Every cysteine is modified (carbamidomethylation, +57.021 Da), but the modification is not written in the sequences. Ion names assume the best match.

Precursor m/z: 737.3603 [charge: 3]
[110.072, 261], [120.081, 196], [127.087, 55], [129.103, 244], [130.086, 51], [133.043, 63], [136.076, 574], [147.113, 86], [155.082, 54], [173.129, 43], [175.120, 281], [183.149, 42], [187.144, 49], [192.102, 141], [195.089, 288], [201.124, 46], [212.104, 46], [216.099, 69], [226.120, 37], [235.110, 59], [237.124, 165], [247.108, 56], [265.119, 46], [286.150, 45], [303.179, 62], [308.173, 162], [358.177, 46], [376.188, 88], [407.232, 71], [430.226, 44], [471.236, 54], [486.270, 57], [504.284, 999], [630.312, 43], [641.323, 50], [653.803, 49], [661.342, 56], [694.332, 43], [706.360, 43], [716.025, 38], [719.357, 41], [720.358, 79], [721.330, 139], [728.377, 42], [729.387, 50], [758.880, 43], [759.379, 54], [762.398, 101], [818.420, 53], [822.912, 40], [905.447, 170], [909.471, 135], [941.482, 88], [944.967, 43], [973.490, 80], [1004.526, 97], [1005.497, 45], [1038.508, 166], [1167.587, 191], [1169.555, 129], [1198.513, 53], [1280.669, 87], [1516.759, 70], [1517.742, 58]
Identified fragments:
* 136.076 = immonium Y
* 175.120 = y1
* 110.072 = immonium H
* 120.081 = immonium F
* 1038.508 = y8
* 237.124 = a2
* 909.471 = y7
* 1169.555 = y9
* 762.398 = y6
* 941.482 = y16-CH4SO++
* 973.490 = y16++
* 1516.759 = y12
* 303.179 = y2
* 247.108 = b2-H2O
* 661.342 = y5
* 759.379 = y12++ isotope
* 653.803 = y10++
* 265.119 = b2
* 286.150 = y2-NH3
* 630.312 = y15+++
* 694.332 = b6
* 758.880 = y12++
* 944.967 = y15++
* 822.912 = y13++
* 716.025 = parent-CH4SO+++
Proposed sequence: YTGPM[Oxidation]KPIHMEFTNMLQR - secure
Mods: oxidation on M5
Elemental formula: C97H152N26O27S3
Precursor error: +4.9 ppm
Backbone bonds with an ion: 12 of 17
Residues the ladder does not order: Y1-T2, P4-M5, P7-I8, N14-L16

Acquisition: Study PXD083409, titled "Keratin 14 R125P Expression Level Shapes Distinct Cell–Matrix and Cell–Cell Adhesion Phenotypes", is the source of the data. Species: Homo sapiens. Sample details: material: integrin adhesion complexes from keratinocytes; time: 72 h culture; extract: DTBP-crosslinked integrin adhesion complex isolation, in-gel trypsin digestion. The digesting enzyme was trypsin. Measurements were performed with Q Exactive HF as the instrument.